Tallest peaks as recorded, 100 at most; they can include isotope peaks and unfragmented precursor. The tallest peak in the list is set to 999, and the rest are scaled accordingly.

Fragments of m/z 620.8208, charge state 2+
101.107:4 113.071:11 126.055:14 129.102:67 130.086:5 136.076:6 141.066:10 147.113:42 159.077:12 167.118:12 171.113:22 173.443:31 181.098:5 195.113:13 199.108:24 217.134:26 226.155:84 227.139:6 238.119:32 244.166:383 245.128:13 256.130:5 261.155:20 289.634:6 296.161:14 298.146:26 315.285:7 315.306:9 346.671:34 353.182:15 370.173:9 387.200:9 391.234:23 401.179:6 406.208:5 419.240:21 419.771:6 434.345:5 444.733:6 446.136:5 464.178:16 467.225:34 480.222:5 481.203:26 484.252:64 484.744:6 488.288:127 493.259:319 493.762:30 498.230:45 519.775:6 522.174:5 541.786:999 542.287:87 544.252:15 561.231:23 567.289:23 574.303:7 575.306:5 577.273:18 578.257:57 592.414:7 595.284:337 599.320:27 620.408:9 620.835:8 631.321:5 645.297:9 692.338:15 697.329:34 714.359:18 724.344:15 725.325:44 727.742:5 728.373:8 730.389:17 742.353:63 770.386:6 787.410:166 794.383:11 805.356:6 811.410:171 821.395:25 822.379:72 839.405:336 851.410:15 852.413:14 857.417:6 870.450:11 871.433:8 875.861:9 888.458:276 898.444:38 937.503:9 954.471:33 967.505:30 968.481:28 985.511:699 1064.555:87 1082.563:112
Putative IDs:
#1 GTPPTGNQPFPK, probability 0.99
PTMs: none
Molecular formula: C56H85N15O17
Calculated mass: 1239.6248 Da
Bonds covered: 9 of 11
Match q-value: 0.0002
Source protein: Clathrin heavy chain 1 (CLTC, Q00610)
Residues: 234-245
Neutral mass: 1239.627 Da
Fragment annotation: y1 at 147.11; y2 at 244.17; y3 at 391.23; y4 at 488.29; y6 at 730.39; y7 at 787.41; y8 at 888.46; y8 2+ at 444.73; y9 at 985.51; y9 2+ at 493.26; y10 at 1082.56; y10 2+ at 541.79; b2 at 159.08; b3 at 256.13; b4 at 353.18; y1-H2O at 129.10; y1-NH3 at 130.09; y2-H2O at 226.16; y2-NH3 at 227.14; y5-NH3 at 599.32; y7-NH3 at 770.39; y8-H2O at 870.45; y8-NH3 at 871.43; y9-H2O at 967.51; y9-NH3 at 968.48; y9-H2O 2+ at 484.25; y9-NH3 2+ at 484.74; y10-H2O at 1064.56; b2-H2O at 141.07; b3-H2O at 238.12; PP-CO internal at 167.12; TP-CO internal at 171.11; TP-H2O internal at 181.10; PP internal at 195.11; TP internal at 199.11; PF-CO internal at 217.13; PF internal at 245.13; TPP internal at 296.16; PTGN internal at 370.17; TGNQ internal at 401.18; PPTGN internal at 467.23; PTGNQ internal at 498.23; PPTGNQ internal at 595.28; K immonium at 101.11; y9 2+ isotope at 493.76; y10 2+ isotope at 542.29

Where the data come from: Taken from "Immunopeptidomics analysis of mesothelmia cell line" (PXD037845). In terms of species, the sample is from Homo sapiens. Protease treatment was omitted before the peptides were measured. Spectrometer: Orbitrap Fusion.